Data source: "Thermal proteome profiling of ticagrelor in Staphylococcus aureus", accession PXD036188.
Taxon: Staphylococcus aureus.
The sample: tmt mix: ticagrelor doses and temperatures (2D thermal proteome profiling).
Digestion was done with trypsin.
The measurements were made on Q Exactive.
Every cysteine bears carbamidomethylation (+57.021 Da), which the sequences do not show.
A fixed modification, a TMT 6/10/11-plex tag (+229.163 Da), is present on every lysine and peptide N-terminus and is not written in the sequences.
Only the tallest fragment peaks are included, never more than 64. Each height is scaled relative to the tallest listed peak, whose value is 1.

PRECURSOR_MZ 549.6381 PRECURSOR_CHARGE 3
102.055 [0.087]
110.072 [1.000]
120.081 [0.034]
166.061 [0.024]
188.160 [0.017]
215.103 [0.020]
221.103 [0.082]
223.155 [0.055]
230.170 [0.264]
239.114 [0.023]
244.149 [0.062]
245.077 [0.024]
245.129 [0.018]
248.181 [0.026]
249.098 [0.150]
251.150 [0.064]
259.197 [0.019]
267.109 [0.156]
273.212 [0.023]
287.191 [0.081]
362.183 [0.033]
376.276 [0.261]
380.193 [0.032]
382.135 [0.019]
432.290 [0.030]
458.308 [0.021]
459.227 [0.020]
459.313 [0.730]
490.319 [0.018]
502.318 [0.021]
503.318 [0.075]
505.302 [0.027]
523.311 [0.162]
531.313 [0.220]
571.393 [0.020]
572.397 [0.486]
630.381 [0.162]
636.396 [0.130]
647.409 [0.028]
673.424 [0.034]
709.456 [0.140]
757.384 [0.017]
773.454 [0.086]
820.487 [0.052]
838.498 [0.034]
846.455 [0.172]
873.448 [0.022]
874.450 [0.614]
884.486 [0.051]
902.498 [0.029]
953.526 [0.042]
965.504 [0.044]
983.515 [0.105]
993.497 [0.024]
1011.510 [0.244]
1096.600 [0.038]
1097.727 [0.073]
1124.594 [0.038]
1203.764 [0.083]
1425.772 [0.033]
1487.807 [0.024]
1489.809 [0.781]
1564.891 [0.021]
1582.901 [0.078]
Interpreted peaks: [(102.055, "imm E"), (110.072, "imm H"), (120.081, "imm F"), (215.103, "internal-VD"), (223.155, "internal-HL-CO"), (230.170, "cleaved tag"), (239.114, "internal-EH-CO"), (245.077, "internal-DE"), (245.129, "internal-PF"), (249.098, "internal-EH-H2O"), (251.150, "internal-HL"), (259.197, "a1"), (267.109, "internal-EH"), (287.191, "b1"), (362.183, "internal-EHL-H2O"), (376.276, "y1"), (380.193, "internal-EHL"), (382.135, "internal-DEH"), (459.227, "internal-PFVD"), (459.313, "y2-CH4SO"), (503.318, "a3"), (505.302, "y2-H2O"), (523.311, "y2"), (531.313, "b3"), (572.397, "y3-CH4SO"), (630.381, "b4"), (636.396, "y3"), (709.456, "y4-CH4SO"), (773.454, "y4"), (838.498, "y5-CH4SO"), (846.455, "a6"), (874.450, "b6"), (884.486, "y5-H2O"), (902.498, "y5"), (953.526, "y6-CH4SO"), (983.515, "a7"), (993.497, "b7-H2O"), (1011.510, "b7"), (1096.600, "a8"), (1124.594, "b8")]
Proposed sequence: GPFVDEHLM[Oxidation]K
ID confidence: almost certain
Close rivals: none found
Mods: oxidation on M9
Monoisotopic mass: 1645.8904 Da
Precursor error: +1.3 ppm
Intensity explained: 78%
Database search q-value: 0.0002
Protein's organism: Staphylococcus aureus
Measured neutral mass: 1645.892 Da
Residues the ladder does not order: P2-F3